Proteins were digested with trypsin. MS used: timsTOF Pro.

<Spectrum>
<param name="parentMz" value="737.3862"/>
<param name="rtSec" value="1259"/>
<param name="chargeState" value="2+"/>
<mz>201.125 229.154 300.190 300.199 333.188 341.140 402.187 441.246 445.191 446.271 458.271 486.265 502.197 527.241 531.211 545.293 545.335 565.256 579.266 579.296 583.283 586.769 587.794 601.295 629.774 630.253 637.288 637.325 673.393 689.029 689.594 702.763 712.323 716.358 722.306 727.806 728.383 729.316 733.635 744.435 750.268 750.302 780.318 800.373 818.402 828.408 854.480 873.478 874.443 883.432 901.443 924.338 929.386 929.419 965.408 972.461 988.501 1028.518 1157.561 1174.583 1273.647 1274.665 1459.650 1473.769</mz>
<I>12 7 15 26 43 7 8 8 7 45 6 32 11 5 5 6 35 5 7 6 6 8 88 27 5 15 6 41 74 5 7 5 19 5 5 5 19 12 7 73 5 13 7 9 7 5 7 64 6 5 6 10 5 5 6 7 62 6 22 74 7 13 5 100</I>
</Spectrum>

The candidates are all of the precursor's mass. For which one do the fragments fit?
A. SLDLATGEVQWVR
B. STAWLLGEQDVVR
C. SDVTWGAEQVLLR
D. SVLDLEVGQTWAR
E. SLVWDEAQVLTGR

Answer: E

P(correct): 99%
Peak identities:
- 201.13: b2
- 300.19: b3
- 333.19: y3
- 446.27: y4
- 458.27: a4
- 486.27: b4
- 545.34: y5
- 583.28: b5-H2O
- 587.79: y10++
- 601.30: b5
- 637.33: y11++
- 673.39: y6
- 712.32: b6-H2O
- 728.38: precursor-H2O++
- 744.44: y7
- 873.48: y8
- 901.44: a8
- 929.42: b8
- 988.50: y9
- 1028.52: b9
- 1157.56: y10-NH3
- 1174.58: y10
- 1273.65: y11
- 1473.77: precursor